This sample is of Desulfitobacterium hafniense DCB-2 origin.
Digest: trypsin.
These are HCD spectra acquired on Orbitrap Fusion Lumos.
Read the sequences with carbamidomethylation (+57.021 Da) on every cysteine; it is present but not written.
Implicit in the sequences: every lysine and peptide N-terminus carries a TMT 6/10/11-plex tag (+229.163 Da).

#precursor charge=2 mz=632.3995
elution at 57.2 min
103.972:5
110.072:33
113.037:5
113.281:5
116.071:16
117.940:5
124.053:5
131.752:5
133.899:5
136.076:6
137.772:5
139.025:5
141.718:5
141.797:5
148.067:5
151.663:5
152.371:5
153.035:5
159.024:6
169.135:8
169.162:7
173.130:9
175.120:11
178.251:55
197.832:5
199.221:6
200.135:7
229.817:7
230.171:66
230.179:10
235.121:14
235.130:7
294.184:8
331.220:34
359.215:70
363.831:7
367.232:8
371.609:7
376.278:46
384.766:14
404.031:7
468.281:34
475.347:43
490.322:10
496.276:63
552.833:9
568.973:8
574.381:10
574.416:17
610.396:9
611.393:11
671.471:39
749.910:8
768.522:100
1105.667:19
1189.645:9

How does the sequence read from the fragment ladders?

The precursor m/z of 632.3995 at charge 2+ translates to a neutral mass of 1262.784 Da.

y ladder, starting at 19.018 for water plus a proton, read from the C-terminus:
y1 376.278: +357.260 = K(+229.16)
y2 475.347: +99.069 = V
y3 574.416: +99.069 = V
y4 671.471: +97.055 = P
y5 768.522: +97.051 = P
Subtracting the last y ion from MH+: 495.27 = a gap that could be E + H, after taking off the terminal +229.16

The b ions, taken from the N-terminus, build up from a proton (1.007):
b1 359.215: +358.208 = E with the terminal +229.16
b2 496.276: +137.061 = H

For the matched peptide, EHPPVVK, the calculated mass is 1262.775 Da.

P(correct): 98%
Explained peaks: imm(H) (110.072), tag ion (230.171), internal HP (235.121), internal PPV (294.184), a1 (331.220), b1 (359.215), y1 (376.278), y5²⁺ (384.766), a2 (468.281), y2 (475.347), b2 (496.276), y3 (574.416), y4 (671.471), y5 (768.522)